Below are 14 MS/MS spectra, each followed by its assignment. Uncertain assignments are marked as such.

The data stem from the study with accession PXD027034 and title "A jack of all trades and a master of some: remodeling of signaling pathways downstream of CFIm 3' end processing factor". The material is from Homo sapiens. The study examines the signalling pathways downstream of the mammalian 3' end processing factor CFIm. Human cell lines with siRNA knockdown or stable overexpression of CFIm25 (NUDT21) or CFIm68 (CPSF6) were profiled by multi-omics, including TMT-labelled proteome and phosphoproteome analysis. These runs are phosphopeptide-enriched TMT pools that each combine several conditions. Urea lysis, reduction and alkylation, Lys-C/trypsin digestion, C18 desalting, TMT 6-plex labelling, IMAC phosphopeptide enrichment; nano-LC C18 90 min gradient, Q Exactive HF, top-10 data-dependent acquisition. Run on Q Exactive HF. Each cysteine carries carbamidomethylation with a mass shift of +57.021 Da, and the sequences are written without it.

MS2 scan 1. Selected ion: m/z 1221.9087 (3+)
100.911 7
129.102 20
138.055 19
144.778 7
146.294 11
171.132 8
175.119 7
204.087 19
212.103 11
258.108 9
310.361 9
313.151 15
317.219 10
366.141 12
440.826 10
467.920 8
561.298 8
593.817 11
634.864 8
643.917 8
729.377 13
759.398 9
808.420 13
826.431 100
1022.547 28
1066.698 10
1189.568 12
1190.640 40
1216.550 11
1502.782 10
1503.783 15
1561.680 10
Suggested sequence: no reliable match

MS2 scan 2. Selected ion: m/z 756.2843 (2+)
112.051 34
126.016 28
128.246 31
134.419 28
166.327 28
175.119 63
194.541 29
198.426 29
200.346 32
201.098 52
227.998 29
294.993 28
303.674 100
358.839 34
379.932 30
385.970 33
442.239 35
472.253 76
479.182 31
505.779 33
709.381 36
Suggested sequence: none found

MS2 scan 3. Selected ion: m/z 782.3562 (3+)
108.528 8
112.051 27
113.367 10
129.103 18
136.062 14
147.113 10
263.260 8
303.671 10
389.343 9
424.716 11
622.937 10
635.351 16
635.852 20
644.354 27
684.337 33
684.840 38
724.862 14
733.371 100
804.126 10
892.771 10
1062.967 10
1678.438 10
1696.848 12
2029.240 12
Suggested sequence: no peptide assigned

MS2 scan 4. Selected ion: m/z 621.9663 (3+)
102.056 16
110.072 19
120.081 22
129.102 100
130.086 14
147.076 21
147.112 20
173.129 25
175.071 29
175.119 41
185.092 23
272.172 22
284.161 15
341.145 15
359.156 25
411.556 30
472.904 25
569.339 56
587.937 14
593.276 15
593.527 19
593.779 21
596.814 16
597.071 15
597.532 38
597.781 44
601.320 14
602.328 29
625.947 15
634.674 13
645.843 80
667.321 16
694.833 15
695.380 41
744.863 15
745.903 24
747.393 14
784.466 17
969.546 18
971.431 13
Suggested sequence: SSTTVSSFANSKPGS[Phospho]AKK, 0.99
Elemental formula: C75H127N22O31P
Taxon: Homo sapiens
Fragment ions: 120.081 [Imm-F], 129.102 [y1-H2O], 130.086 [y1-NH3], 147.076 [a2], 147.112 [y1], 175.071 [b2], 359.156 [b4-H2O], 569.339 [y6-H3PO4], 602.328 [y12-H3PO4(2+)], 645.843 [y13-H3PO4(2+)], 667.321 [y6], 694.833 [y13(2+)], 695.380 [y14-H3PO4(2+)], 745.903 [y15-H3PO4(2+)], 784.466 [y8-H3PO4], 969.546 [y10-H3PO4]

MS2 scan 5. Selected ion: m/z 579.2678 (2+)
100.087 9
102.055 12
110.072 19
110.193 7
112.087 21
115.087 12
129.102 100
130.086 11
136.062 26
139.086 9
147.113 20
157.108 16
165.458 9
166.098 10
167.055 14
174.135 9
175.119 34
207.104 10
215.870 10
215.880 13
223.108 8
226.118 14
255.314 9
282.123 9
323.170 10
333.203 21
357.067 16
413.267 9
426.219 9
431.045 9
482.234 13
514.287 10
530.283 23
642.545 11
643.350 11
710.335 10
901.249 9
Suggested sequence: unknown

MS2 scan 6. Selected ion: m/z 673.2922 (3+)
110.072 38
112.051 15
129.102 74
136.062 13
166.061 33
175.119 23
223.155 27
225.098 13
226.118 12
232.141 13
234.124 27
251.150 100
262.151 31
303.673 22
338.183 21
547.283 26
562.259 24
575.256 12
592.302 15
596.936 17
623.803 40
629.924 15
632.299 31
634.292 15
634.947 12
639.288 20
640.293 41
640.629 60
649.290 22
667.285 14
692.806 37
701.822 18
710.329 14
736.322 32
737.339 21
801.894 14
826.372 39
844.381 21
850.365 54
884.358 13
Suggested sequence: LHSYSS[Phospho]PSTKNSSGGGESR, 0.70 or LHSYS[Phospho]SPSTKNSSGGGESR, 0.15
Taxon: Homo sapiens
Fragment ions (best match): 110.072 [Imm-H], 175.119 [y1], 223.155 [a2], 225.098 [internal-HS], 251.150 [b2], 262.151 [y2], 338.183 [b3], 562.259 [y6], 575.256 [y12-NH3(2+)], 632.299 [y13(2+)], 640.629 [parent-H3PO4(3+)], 649.290 [y7], 667.285 [parent-H2O(3+)], 710.329 [y15-H3PO4(2+)], 736.322 [y8], 850.365 [y9], 884.358 [y17(2+)]

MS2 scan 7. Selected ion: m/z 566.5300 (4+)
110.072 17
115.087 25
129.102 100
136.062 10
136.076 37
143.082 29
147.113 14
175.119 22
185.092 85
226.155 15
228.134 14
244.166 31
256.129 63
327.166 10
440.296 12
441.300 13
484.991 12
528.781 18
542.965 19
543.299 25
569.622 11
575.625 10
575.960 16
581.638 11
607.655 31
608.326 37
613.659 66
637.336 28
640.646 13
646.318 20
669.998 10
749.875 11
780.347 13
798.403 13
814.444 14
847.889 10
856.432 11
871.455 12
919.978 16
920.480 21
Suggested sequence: unknown

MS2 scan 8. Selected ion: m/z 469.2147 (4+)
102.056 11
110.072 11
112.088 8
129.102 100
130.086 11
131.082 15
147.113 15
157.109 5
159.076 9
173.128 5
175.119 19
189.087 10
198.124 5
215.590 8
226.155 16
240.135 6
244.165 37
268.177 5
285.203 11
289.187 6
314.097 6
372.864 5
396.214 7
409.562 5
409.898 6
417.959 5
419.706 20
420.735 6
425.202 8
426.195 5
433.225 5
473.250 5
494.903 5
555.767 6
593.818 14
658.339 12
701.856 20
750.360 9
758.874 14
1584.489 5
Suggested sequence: unassigned

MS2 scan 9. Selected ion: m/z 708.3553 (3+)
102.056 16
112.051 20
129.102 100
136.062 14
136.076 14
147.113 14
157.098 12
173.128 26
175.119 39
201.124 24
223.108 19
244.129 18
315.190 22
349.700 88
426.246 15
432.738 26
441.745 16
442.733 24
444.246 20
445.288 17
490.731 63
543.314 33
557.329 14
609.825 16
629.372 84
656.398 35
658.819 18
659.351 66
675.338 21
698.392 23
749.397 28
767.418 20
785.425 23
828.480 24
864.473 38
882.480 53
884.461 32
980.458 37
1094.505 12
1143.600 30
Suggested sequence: VTDKVLTANSNPSS[Phospho]PSAAKR, 0.98
Elemental formula: C85H148N27O34P
Taxon: Homo sapiens
Fragment ions: 173.128 [a2], 175.119 [y1], 201.124 [b2], 244.129 [internal-DK], 315.190 [y6(2+)], 349.700 [y7-H3PO4(2+)], 441.745 [y9-H3PO4(2+)], 444.246 [b4], 445.288 [y4], 490.731 [y9(2+)], 543.314 [b5], 629.372 [y6], 656.398 [b6], 675.338 [y19(3+)], 698.392 [y7-H3PO4], 785.425 [y8-H3PO4], 828.480 [b8], 882.480 [y9-H3PO4], 980.458 [y9], 1094.505 [y10], 1143.600 [b11]

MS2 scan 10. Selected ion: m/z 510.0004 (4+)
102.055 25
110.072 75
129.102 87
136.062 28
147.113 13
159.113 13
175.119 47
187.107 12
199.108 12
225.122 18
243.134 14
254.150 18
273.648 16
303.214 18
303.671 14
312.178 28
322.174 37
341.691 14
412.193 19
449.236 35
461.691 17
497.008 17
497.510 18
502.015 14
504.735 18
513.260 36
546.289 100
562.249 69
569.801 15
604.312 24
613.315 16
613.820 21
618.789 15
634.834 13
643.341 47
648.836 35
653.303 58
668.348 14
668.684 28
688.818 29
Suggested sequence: AGATRRS[Phospho]LDDLSAPPHHR, 0.70 or AGAT[Phospho]RRSLDDLSAPPHHR, 0.30
Taxon: Homo sapiens
Fragment ions (best match): 110.072 [Imm-H], 175.119 [y1], 225.122 [y3(2+)], 273.648 [y4(2+)], 312.178 [y2], 322.174 [y5(2+)], 341.691 [b7-H3PO4(2+)], 449.236 [y3], 504.735 [b9(2+)], 513.260 [b10-H3PO4(2+)], 546.289 [y4], 562.249 [b10(2+)], 569.801 [b11-H3PO4(2+)], 618.789 [b11(2+)], 643.341 [y5], 648.836 [b13-H3PO4(2+)], 653.303 [b12-H2O(2+)], 688.818 [b13-H2O(2+)]

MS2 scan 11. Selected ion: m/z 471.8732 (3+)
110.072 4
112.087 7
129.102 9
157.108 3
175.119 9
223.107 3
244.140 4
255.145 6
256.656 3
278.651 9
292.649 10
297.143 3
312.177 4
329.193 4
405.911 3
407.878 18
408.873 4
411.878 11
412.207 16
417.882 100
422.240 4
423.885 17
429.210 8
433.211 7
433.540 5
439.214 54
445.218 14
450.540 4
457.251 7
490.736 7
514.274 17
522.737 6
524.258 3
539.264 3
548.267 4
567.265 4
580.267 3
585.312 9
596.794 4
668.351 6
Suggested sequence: RSS[Phospho]RDM[Oxidation]AGGAGPR, 0.75 or RS[Phospho]SRDM[Oxidation]AGGAGPR, 0.20
Taxon: Homo sapiens
Fragment ions (best match): 112.087 [Imm-R-NH3], 157.108 [y1-H2O], 175.119 [y1], 244.140 [b2], 255.145 [y2-NH3], 292.649 [b5-H3PO4(2+)], 329.193 [y3], 439.214 [parent-H3PO4(3+)], 450.540 [parent-CH4SO(3+)], 457.251 [y5], 514.274 [y6], 522.737 [b11-H3PO4(2+)], 580.267 [y12-H3PO4(2+)], 585.312 [y7], 668.351 [y8-CH4SO]

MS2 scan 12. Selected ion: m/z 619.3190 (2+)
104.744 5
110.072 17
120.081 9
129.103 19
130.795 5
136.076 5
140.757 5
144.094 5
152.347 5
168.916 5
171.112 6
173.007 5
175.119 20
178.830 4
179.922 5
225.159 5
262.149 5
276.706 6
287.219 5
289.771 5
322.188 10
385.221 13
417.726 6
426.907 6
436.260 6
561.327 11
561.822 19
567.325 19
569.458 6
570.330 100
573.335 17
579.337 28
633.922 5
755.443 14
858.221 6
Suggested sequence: unidentified

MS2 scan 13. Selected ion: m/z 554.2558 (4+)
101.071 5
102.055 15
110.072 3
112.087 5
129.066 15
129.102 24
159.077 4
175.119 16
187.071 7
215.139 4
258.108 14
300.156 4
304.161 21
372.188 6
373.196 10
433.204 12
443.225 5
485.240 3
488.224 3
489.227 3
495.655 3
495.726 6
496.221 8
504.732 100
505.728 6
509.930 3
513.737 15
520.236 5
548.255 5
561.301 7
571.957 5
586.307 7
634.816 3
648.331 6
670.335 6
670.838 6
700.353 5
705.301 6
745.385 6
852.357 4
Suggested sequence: unassigned

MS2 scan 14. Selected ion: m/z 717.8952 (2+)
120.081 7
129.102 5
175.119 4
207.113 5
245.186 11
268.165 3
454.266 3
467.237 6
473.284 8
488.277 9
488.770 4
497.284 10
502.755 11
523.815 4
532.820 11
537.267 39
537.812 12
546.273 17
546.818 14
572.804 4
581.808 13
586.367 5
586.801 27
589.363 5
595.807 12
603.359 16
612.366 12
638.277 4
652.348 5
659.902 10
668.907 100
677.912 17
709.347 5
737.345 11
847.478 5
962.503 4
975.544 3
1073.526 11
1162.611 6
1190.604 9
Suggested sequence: GRS[Phospho]TRVPVASVLI, 0.65 or GRST[Phospho]RVPVASVLI, 0.30
Taxon: Homo sapiens
Fragment ions (best match): 245.186 [y2], 268.165 [internal-PVA], 454.266 [internal-PVASV], 467.237 [b8(2+)], 497.284 [b10-H3PO4(2+)], 502.755 [b9(2+)], 537.267 [b10-H2O(2+)], 546.273 [b10(2+)], 546.818 [b11-H3PO4(2+)], 586.801 [b11-H2O(2+)], 595.807 [b11(2+)], 603.359 [b12-H3PO4(2+)], 638.277 [b5], 652.348 [b12(2+)], 668.907 [parent-H3PO4(2+)], 709.347 [a6], 737.345 [b6], 1073.526 [b10-H2O], 1162.611 [a11], 1190.604 [b11]